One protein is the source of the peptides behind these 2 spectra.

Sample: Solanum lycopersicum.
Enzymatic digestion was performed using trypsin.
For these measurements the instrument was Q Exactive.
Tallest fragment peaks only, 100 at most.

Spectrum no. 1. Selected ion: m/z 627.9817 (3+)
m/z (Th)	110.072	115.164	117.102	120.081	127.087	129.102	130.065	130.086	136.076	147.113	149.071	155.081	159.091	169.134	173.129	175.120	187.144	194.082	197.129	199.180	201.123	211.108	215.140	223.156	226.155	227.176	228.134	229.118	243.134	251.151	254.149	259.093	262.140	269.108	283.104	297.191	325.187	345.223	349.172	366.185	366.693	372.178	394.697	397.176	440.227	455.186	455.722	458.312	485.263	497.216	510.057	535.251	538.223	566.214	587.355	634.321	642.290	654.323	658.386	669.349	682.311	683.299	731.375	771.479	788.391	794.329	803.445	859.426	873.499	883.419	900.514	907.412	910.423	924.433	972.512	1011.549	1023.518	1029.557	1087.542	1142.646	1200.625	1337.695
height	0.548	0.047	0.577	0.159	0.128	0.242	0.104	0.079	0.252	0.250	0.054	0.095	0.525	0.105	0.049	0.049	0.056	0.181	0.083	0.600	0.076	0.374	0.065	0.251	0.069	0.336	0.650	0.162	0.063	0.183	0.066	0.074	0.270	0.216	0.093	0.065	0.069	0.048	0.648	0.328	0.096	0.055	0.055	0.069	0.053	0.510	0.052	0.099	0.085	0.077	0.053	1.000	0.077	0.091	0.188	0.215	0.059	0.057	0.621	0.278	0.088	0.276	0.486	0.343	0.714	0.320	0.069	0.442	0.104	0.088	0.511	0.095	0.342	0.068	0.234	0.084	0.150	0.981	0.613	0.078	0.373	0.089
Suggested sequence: VQWMHIDLAGPVWSDK, firm, 99%
Fragment matches: 535.25: y4 | 788.39: y7 | 228.13: b2 | 349.17: y3 | 1087.54: y10 | 110.07: imm(H) | 159.09: imm(W) | 455.19: int WMH | 731.38: y6 | 859.43: y8 | 211.11: b2-NH3 | 1200.63: y11 | 910.42: b7 | 366.19: y6++ | 669.35: y12++ | 262.14: y2 | 223.16: int HI-CO | 147.11: y1 | 129.10: y1-H2O | 972.51: y9 | 269.11: int MH | 634.32: y5 | 251.15: int HI | 229.12: int ID | 1023.52: b8 | 127.09: int GP-CO | 169.13: int PV-CO | 155.08: int GP | 1337.70: y12 | 682.31: b5 | 883.42: y15-NH3++ | 197.13: int PV | 130.09: y1-NH3 | 497.22: int MHID | 201.12: int ID-CO | 325.19: int AGPV | 254.15: int GPV | 394.70: y7++ | 440.23: int GPVW | 455.72: b7++
Likely interfering peptide: LLEEIAEIVAR (2+), giving 175.12: y1 | 227.18: b2 | 345.22: y3 | 458.31: y4 | 485.26: b4 | 587.36: y5 | 658.39: y6 | 900.51: y8 | 1029.56: y9 | 1142.65: y10

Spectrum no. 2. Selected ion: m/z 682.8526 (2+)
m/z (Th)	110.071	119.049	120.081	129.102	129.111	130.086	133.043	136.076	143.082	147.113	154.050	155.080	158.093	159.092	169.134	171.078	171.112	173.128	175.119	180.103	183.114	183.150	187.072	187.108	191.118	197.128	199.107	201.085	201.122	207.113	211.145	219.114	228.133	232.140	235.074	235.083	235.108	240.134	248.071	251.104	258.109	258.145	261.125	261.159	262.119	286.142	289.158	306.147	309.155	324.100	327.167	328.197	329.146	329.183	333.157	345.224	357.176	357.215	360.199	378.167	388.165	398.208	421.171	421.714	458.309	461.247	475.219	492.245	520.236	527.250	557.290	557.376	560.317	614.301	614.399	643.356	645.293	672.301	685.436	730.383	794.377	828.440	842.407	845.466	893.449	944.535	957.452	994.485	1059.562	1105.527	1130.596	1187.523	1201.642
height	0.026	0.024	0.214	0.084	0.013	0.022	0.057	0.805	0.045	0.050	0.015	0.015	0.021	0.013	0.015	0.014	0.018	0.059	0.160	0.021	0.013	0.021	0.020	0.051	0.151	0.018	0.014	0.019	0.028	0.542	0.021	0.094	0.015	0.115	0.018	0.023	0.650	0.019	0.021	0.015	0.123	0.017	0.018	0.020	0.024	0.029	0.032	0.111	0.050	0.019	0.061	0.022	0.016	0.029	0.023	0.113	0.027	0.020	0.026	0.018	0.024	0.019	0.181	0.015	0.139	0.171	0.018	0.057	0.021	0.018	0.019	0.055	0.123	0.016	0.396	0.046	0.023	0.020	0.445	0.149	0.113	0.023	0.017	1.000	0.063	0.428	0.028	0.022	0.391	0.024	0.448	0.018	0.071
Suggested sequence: YAADVC[Carbamidomethyl]AGVILGR, firm, 99%
Fragment matches: 845.47: y8 | 136.08: imm(Y) | 235.11: b2 | 207.11: a2 | 1130.60: y11 | 685.44: y7 | 944.54: y9 | 614.40: y6 | 1059.56: y10 | 421.17: b4 | 175.12: y1 | 458.31: y4 | 258.11: int AAD | 232.14: y2 | 345.22: y3 | 306.15: b3 | 1201.64: y12 | 492.25: a5 | 133.04: imm(C(cam)) | 557.38: y5 | 143.08: int AA | 286.14: int ADV | 357.18: int AADV | 388.17: int VC[Carbamidomethyl]AG | 828.44: y8-NH3 | 328.20: y3-NH3 | 158.09: y1-NH3 | 520.24: b5 | 187.07: int AD | 557.29: y11-NH3++ | 171.11: int LG | 228.13: int AGV
Likely interfering peptide: AFNPTQAEETYSM[Oxidation]VTANR (3+), giving 219.11: b2 | 333.16: b3 | 360.20: y3 | 461.25: y4 | 560.32: y5 | 794.38: y7 | 957.45: y8

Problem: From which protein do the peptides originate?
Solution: Neutral leucine aminopeptidase, chloroplastic (LapN, Q42876).

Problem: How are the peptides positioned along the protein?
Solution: YAADVCAGVILGR (245-257), VQWMHIDLAGPVWSDK (532-547).

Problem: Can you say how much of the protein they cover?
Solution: 29 of 569 residues (5%).